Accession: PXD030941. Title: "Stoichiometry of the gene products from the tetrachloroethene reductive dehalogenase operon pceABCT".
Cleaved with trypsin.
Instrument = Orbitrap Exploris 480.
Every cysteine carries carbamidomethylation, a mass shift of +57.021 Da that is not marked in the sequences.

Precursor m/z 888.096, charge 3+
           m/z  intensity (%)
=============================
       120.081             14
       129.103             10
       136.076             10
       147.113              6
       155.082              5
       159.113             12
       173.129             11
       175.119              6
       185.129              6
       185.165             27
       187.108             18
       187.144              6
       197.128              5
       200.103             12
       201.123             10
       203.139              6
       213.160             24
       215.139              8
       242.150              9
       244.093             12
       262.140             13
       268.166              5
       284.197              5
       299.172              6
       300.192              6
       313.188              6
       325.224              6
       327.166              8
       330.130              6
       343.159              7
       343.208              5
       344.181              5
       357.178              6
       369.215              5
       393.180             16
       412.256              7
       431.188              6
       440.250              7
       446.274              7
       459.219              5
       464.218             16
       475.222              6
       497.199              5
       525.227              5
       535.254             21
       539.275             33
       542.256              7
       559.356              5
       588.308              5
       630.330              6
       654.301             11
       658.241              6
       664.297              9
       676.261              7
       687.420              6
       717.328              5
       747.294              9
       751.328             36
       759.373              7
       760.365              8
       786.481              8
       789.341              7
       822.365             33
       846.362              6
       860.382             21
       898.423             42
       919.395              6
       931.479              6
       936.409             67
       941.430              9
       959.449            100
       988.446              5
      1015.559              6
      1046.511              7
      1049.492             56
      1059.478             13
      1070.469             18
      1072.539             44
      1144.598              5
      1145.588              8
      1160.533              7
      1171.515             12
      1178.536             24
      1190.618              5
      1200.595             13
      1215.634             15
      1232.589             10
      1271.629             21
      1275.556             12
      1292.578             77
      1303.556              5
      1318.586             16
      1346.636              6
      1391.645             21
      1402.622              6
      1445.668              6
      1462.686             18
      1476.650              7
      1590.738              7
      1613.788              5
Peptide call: VIAQSMEEAIQAVNELNASEAAMDK
Probability correct: 99%
Alternatives: n/a
Modified residues: none | Formula: C110H184N30O42S2 | Calculated monoisotopic mass: 2661.2626 Da | Bonds covered: 21 of 24 | Observed mass: 2661.266 Da | Order not shown by the fragments: V1-I2, S5-M6, E8-A9
Interpreted peaks:
  959.449 b9
  1292.578 y12
  936.409 y9
  1049.492 y10
  1072.539 b10
  751.328 y7
  822.365 y8
  185.165 a2
  213.160 b2
  1178.536 y11
  1391.645 y13
  535.254 y5
  1271.629 b12
  1462.686 y14
  464.218 y4
  393.180 y3
  262.140 y2
  1200.595 b11
  1275.556 y12-NH3
  244.093 internal-NE
  200.103 internal-AQ
  129.103 y1-H2O
  664.297 y6
  242.150 internal-IQ
  759.373 b7
  343.159 internal-VNE
  412.256 b4
  1160.533 y11-H2O
  1590.738 y15
  147.113 y1
  313.188 internal-IAQ
  330.130 internal-EEA
  299.172 internal-QAV
  1445.668 y14-NH3
  357.178 internal-NEL
  630.330 b6
  185.129 internal-IA
  1613.788 b15
  284.197 b3